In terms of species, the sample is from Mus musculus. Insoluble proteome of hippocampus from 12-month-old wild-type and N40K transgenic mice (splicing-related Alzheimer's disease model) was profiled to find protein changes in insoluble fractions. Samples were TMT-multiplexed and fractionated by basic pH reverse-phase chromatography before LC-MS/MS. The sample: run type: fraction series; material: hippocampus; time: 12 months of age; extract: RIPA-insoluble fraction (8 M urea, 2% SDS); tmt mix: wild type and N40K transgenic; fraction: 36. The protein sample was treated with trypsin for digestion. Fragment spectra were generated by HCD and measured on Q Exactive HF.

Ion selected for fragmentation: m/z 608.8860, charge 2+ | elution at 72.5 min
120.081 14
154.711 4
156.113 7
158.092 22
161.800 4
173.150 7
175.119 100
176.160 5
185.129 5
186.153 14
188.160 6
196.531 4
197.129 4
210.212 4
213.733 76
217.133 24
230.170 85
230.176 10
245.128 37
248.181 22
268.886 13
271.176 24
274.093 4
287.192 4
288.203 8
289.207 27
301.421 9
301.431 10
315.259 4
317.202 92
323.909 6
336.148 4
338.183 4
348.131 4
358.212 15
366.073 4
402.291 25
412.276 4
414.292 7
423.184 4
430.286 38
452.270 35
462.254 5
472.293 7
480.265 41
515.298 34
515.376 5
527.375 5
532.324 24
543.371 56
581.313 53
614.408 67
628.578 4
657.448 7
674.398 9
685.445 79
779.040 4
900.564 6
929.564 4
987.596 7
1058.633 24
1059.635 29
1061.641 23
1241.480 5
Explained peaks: 175.119 y1 +R, 288.203 y2 +L, 532.324 y4 +PF, 674.398 y6 +AA, 900.564 y8 +II, 317.202 b1 +(tmt)-S, 430.286 b2 +I, 543.371 b3 +I, 614.408 b4 +A, 685.445 b5 +A, 929.564 b7 +PF, 158.092 y1-NH3, 271.176 y2-NH3, 515.298 y4-NH3, 412.276 b2-H2O, 289.207 a1, 402.291 a2, 515.376 a3, 657.448 a5, 185.129 int. IA, 217.133 int. PF-CO, 245.128 int. PF, 358.212 int. PFL, 120.081 F immonium, 230.170 intact tag
Peptide call: (tmt)-SIIAAPFLR, 99%
Formula: C55[13C]4H98N13[15N]O13
Monoisotopic mass: 1215.7542 Da
Share of listed intensity explained: 63%
Bonds covered: 7 of 8
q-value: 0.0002
Source protein: Protein RRP5 homolog (Pdcd11, Q6NS46)
Species: Mus musculus
Order taken from the database: P6-F7